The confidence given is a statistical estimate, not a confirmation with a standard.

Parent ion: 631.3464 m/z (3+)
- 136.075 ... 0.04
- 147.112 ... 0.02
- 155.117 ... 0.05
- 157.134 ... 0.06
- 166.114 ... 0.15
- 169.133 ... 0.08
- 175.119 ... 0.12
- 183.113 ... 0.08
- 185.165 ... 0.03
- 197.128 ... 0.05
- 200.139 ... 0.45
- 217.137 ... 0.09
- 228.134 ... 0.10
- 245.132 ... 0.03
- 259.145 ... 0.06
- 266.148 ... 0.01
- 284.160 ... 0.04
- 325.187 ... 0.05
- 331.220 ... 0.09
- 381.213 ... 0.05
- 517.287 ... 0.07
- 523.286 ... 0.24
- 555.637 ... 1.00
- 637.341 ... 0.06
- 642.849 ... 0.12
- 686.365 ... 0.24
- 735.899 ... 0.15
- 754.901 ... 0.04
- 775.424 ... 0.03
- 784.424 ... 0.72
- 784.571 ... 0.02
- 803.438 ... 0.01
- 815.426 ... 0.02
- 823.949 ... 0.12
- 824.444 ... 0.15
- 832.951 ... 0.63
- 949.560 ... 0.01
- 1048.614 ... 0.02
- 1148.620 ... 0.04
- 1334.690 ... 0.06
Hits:
1. NLPPVSPEILSLDADRR (prob. 99%)
Mods: none; Formula: C82H138N24O27; Monoisotopic mass: 1891.0163 Da; Precursor error: +0.6 ppm; Cleavages seen: 8 of 16; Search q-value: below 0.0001; From protein: Serine--tRNA ligase (serS, A1B4S2); Taxon: Paracoccus denitrificans; Observed mass: 1891.017 Da
Peak annotations: 555.637 -> y15^3+, 784.424 -> y14^2+, 832.951 -> y15^2+, 200.139 -> a2, 523.286 -> y14^3+, 686.365 -> y12^2+, 166.114 -> y2^2+, 824.444 -> y15-NH3^2+, 735.899 -> y13^2+, 823.949 -> y15-H2O^2+, 642.849 -> y11^2+, 175.119 -> y1, 228.134 -> b2, 331.220 -> y2, 169.133 -> PV-CO internal, 517.287 -> y4, 259.145 -> y4^2+, 197.128 -> PV internal, 325.187 -> b3, 381.213 -> PPVS internal, 284.160 -> PVS internal, 775.424 -> y14-H2O^2+, 266.148 -> PVS-H2O internal

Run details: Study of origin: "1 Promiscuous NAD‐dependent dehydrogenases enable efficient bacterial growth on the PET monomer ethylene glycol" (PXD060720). The sample was sourced from Paracoccus denitrificans SD1. Experimental condition: material: cells. The protease here was trypsin. Precursors were fragmented using HCD; instrument: Orbitrap Exploris 480.